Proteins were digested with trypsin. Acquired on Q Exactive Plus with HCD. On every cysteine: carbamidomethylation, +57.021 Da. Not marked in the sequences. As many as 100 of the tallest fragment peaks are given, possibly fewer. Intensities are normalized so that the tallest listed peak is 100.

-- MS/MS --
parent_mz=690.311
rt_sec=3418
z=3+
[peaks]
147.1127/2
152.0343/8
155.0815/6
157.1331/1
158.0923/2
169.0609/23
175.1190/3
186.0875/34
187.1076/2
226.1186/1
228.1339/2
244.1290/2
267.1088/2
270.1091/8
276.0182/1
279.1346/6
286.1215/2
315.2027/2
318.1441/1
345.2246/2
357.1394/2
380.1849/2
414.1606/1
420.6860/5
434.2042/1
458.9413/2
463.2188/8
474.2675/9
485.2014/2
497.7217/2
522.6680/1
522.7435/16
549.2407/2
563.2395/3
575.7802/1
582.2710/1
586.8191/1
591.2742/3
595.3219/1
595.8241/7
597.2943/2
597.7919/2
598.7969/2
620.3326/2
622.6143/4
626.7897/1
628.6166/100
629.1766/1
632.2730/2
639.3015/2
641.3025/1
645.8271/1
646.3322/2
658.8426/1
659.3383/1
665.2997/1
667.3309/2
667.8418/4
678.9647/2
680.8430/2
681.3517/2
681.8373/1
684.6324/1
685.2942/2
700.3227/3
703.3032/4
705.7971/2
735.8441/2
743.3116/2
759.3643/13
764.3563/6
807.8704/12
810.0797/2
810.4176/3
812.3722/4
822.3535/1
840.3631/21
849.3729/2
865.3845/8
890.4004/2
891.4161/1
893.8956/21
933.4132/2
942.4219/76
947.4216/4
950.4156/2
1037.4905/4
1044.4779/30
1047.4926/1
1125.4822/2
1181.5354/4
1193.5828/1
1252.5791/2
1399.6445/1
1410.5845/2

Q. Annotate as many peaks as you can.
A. 175.12 y1+ +R, 345.22 y3+ +GL, 474.27 y4+ +E, 759.36 y7+ +P(+15.99)GD, 380.18 y7++, 890.40 y8+ +M, 947.42 y9+ +G, 1044.48 y10+ +P, 522.74 y10++, 1181.54 y11+ +H, 591.27 y11++, 1252.58 y12+ +A, 626.79 y12++, 1399.64 y13+ +F, 700.32 y13++, 735.84 y14++ +A, 764.36 y15++ +G, 807.87 y16++ +S, 865.38 y17++ +D, 893.90 y18++ +G, 942.42 y19++ +P, 628.62 y19+++, 186.09 b2+ +GQ, 582.27 y11-H2O++, 933.41 y19-H2O++, 169.06 b2-NH3+, 703.30 b15-H2O++, 158.09 a2+, 684.63 precursor-NH3+++, 155.08 internal PG, 226.12 internal QP, 270.11 internal PGD, 286.12 internal PGM, 357.14 internal PGDS, 414.16 internal PGDSG, 485.20 internal PGDSGA

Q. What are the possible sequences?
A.
1) GQPGDSGAFAHPGMP(+15.99)GDEGLR [fairly confident, 85%]
2) GQPGDSGAFAHPGM(+15.99)PGDEGLR [doubtful, 15%]